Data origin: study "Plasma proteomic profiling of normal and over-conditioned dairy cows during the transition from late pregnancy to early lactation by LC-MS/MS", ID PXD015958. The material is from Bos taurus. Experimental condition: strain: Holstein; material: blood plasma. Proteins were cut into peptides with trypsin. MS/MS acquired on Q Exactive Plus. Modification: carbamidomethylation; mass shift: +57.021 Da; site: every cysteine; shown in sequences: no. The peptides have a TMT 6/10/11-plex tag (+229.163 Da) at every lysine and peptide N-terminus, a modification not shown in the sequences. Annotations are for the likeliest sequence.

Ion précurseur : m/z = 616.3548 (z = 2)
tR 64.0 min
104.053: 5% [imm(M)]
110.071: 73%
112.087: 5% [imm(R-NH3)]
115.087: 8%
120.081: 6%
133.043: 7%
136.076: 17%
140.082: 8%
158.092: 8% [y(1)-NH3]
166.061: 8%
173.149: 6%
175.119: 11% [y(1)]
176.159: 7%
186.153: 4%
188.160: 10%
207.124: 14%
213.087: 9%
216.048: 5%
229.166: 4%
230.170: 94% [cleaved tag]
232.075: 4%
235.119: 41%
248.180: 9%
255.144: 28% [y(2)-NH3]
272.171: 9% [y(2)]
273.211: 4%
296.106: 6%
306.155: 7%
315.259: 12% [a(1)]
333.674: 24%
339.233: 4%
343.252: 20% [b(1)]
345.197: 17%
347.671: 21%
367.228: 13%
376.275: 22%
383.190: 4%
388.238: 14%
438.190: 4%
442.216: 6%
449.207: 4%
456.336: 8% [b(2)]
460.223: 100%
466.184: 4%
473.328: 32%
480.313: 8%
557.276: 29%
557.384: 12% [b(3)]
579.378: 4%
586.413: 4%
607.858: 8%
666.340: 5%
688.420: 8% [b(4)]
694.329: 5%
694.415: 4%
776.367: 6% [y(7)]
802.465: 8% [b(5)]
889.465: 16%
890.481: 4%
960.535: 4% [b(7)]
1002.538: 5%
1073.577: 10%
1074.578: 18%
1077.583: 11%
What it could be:
1) LLTMNSAPR - almost certain, 99%
Elemental formula: C50[13C]4H95N14[15N]O15S; Error: -0.6 ppm; Share of listed intensity explained: 26%; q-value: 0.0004